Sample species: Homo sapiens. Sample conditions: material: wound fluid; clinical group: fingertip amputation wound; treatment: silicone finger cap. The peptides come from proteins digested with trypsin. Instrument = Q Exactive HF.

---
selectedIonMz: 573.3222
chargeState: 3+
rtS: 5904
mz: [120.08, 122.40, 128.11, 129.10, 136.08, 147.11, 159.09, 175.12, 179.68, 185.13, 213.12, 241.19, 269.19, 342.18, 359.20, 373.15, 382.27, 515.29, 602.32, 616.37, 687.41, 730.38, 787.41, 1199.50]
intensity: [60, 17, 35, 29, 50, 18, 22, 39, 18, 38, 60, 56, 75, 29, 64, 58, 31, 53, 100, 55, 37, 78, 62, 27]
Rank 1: [Acetyl]-LLIYAASTLQSGVPSR (fairly confident)
PTMs: acetylation on the N-terminus | Chemical formula: C77H128N20O24 | Theoretical neutral mass: 1716.9410 Da | Bonds covered: 9 of 15 | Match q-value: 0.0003
Fragment annotation:
* 128.11 = a1
* 136.08 = immonium Y
* 175.12 = y1
* 241.19 = a2
* 269.19 = b2
* 342.18 = y3-NH3
* 359.20 = y3
* 382.27 = b3
* 515.29 = y5
* 602.32 = y6
* 616.37 = b5
* 687.41 = b6
* 730.38 = y7